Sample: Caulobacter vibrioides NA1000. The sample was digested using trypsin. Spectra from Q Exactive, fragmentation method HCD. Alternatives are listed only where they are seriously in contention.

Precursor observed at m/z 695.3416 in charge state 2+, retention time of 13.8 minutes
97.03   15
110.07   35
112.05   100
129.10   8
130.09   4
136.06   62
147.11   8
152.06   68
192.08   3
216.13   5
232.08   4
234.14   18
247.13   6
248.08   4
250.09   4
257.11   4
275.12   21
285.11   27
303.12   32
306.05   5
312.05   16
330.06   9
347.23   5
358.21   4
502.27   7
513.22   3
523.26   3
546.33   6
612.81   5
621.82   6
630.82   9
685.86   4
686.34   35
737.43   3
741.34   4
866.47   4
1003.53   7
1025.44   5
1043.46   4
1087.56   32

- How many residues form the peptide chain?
  The peptide has 12 residues.

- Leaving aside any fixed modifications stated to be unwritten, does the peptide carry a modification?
  Yes. On the peptide: formylation on the N-terminus.

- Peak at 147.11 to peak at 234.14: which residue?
  The match is serine (S): gap 87.03, residue mass 87.03.

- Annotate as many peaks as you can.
  686.34: precursor-H2O 2+, 110.07: imm H, 1087.56: y10, 303.12: b2, 285.11: b2-H2O, 275.12: a2, 234.14: y2, 129.10: y1-H2O, 147.11: y1, 546.33: y5, 612.81: y11 2+, 1025.44: b9-H2O, 347.23: y3, 216.13: y2-H2O, 130.09: y1-NH3, 1043.46: b9, 513.22: b9-H2O 2+

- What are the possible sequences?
  1) (+27.99)-HHPEVTDAQISK (prob. 90%)

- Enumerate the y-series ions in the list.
  y1, y2, y3, y5, y10 and y11.

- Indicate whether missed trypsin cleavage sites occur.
  No, none.